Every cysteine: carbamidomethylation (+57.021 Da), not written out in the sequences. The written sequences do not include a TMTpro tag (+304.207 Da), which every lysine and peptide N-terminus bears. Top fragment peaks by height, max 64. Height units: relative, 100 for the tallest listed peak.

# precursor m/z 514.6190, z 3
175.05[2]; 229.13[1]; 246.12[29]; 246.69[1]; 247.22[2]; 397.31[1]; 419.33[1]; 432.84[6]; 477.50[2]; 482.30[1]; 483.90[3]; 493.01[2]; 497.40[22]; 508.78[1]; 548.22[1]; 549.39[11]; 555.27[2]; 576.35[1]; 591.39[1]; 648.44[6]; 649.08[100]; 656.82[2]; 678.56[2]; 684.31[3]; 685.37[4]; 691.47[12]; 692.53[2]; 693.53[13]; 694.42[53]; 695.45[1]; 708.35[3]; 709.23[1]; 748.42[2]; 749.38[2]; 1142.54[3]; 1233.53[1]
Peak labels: 246.12: y2+; 497.40: y6++; 549.39: b2+; 649.08: b6++; 684.31: b7++
Rank 1: EDAEKDAR, probability 90%
Modified residues: only the fixed ones
Elemental formula: C52[13C]14H110N14[15N]4O23
Error: +0.6 ppm
Explained intensity: 55%
Bonds covered: 3 of 7
Precursor neutral mass: 1540.835 Da

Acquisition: The sample originates from Mus musculus. Protein digestion was performed with trypsin. Instrument: Orbitrap Eclipse (fragmentation by CID). Fragment m/z values are accurate only to about 0.5.